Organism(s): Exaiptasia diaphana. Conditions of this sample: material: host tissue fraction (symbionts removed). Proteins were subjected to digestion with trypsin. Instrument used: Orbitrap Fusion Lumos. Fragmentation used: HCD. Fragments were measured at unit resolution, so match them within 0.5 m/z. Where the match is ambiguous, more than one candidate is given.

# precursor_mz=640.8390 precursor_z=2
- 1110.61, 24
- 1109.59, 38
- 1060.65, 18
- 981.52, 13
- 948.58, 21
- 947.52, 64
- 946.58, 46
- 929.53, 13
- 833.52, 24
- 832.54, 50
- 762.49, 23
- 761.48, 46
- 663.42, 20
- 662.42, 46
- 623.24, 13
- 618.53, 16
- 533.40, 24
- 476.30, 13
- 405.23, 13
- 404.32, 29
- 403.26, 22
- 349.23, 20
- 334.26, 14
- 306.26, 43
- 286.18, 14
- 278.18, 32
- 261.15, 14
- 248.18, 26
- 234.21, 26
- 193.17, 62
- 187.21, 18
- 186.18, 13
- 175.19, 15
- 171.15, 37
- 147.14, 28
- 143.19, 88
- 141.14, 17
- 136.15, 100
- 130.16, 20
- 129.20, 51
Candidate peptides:
* [Carbamidomethyl]-YLDKDIEISK (0.70)
Precursor neutral mass: 1279.663 Da
Interpreted peaks: 136.15: Imm-Y, 947.52: y8, 193.17: a1, 129.20: y1-18, 832.54: y7, 306.26: a2, 147.14: y1, 234.21: y2, 833.52: y7 isotope, 403.26: b6^2, 948.58: y8 isotope, 1060.65: y9, 334.26: b2, 476.30: y4, 929.53: y8-18